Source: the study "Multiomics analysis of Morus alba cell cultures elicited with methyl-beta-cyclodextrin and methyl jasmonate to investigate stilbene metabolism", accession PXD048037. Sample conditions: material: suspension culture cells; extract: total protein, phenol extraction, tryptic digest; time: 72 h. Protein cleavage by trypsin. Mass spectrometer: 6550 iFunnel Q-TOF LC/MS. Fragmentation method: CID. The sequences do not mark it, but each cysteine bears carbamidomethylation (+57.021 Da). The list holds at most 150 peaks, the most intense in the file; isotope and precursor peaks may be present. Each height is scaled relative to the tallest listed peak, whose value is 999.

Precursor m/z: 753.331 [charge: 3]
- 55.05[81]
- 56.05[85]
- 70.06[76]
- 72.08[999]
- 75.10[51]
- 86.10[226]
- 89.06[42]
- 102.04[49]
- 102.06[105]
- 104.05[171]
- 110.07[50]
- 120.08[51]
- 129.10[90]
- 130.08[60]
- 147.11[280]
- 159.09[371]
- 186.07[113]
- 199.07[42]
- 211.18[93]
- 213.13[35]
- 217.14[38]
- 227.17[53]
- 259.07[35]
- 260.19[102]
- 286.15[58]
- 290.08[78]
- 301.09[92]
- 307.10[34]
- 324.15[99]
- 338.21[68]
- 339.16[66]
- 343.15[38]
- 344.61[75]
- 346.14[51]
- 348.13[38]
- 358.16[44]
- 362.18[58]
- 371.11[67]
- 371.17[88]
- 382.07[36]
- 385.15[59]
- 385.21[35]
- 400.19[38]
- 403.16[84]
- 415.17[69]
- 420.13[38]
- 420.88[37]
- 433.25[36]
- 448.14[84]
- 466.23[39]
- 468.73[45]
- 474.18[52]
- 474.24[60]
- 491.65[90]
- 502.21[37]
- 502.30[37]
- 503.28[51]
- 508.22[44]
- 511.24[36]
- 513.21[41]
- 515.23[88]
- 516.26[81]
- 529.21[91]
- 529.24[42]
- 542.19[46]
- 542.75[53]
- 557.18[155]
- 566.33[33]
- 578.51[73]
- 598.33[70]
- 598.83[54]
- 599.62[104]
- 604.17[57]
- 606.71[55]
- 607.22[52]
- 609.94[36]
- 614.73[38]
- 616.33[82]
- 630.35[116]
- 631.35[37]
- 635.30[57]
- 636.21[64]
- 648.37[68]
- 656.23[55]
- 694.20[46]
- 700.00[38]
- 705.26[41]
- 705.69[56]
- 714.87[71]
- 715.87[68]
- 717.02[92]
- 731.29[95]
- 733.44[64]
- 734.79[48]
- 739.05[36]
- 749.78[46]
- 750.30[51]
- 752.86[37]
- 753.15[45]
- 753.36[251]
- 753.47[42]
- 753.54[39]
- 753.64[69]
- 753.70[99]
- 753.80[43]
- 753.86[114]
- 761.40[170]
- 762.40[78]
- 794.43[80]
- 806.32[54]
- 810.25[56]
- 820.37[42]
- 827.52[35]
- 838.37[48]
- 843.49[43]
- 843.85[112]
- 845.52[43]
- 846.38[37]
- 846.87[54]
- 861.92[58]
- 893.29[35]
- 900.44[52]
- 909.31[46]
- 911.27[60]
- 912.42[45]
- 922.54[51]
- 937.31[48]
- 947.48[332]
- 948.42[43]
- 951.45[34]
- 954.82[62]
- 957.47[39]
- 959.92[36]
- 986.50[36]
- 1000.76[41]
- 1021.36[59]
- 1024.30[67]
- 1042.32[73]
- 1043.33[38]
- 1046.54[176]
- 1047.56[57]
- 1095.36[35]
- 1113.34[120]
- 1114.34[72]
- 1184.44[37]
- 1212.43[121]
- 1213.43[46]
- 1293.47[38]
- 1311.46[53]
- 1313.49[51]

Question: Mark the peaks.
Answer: 72.08 imm. V | 86.10 imm. L/I | 102.06 imm. E | 104.05 imm. M | 147.11 y1 | 159.09 imm. W | 260.19 y2 | 474.24 y7++ | 502.21 int MQNQ | 502.30 y4 | 516.26 int VVWM | 604.17 b6-H2O | 630.35 y5 | 631.35 y5 iso1 | 761.40 y6 | 762.40 y6 iso1 | 911.27 b8 | 947.48 y7 | 1024.30 b9-H2O | 1042.32 b9 | 1046.54 y8 | 1047.56 y8 iso1 | 1113.34 b10 | 1114.34 b10 iso1 | 1212.43 b11 | 1213.43 b11 iso1 | 1293.47 b12-H2O | 1311.46 b12

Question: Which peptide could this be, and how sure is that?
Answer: {"DGMCSACEMAVVWMQNQIK": 0.90}

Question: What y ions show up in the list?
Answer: y1, y2, y4, y5, y6, y7 and y8.